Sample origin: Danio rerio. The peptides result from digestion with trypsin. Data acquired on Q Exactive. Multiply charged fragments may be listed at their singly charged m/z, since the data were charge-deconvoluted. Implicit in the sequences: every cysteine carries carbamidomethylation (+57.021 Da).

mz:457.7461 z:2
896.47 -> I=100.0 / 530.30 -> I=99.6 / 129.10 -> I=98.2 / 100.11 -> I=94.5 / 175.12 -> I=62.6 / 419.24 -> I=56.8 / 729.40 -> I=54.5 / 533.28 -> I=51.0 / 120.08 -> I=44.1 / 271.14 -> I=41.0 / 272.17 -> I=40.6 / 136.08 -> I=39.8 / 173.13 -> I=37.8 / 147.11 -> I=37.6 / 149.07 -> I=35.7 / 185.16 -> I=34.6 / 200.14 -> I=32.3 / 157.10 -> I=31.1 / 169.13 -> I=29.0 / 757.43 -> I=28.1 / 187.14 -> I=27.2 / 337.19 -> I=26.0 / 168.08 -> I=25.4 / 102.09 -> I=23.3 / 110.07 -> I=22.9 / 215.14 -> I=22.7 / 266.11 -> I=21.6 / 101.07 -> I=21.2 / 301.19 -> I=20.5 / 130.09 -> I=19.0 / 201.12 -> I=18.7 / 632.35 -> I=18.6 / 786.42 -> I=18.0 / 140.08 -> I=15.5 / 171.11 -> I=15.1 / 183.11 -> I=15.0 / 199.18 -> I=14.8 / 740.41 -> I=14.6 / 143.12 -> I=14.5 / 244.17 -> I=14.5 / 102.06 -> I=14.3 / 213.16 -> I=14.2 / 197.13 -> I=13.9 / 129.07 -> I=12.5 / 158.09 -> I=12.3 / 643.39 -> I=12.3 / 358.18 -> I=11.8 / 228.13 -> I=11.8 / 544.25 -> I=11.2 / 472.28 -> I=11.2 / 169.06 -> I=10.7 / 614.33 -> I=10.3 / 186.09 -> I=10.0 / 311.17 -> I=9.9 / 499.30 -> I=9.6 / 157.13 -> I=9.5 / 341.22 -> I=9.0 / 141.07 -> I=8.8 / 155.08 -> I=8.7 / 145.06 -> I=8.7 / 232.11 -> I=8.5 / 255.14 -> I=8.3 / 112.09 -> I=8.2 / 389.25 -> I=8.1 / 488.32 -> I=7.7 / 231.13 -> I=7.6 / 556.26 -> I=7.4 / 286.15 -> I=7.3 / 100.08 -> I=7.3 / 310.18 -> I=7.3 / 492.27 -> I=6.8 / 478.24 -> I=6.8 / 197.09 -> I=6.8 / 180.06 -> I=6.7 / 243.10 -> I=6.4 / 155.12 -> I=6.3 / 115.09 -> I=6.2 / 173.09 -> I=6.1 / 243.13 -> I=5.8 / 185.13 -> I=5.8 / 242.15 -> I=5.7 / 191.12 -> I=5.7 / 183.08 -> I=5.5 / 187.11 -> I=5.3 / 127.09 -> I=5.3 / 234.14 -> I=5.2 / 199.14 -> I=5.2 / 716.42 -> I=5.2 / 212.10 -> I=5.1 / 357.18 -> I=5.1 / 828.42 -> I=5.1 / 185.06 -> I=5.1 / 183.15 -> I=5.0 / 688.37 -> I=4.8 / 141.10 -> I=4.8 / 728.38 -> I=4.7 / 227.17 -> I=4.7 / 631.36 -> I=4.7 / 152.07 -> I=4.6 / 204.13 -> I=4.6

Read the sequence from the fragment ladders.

The 2+ precursor at m/z 457.7461 corresponds to a neutral mass of 913.478 Da.

The y-ion series, read from the C-terminus, with a start of 19.018 (water plus a proton):
y1 175.12: +156.10 = R
y3 419.24: +244.12 = a gap that may be F + P, or L/I + M (this step gives no order)
y4 533.28: +114.04 = N
y5 632.35: +99.07 = V
y6 729.40: +97.05 = P
y7 786.42: +57.02 = G
From the end of the y ladder to the whole peptide (MH+): 128.06 = Q

The steps fix QGPVN[gap 244.12]R, where a mass stands for residues that they leave open.

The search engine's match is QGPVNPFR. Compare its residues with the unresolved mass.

244.12 = PF (calculated 244.121)
The peptide's calculated mass is 913.477 Da.

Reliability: 0.98
What each peak is:
a1	101.07
R-17 immonium	112.09
F immonium	120.08
a2	158.09
b2-18	168.08
b2-17	169.06
y1	175.12
b2	186.09
a3	255.14
b3-17	266.11
internal PVN	311.17
y3	419.24
b5-18	478.24
y4	533.28
y5	632.35
y6	729.40
y7	786.42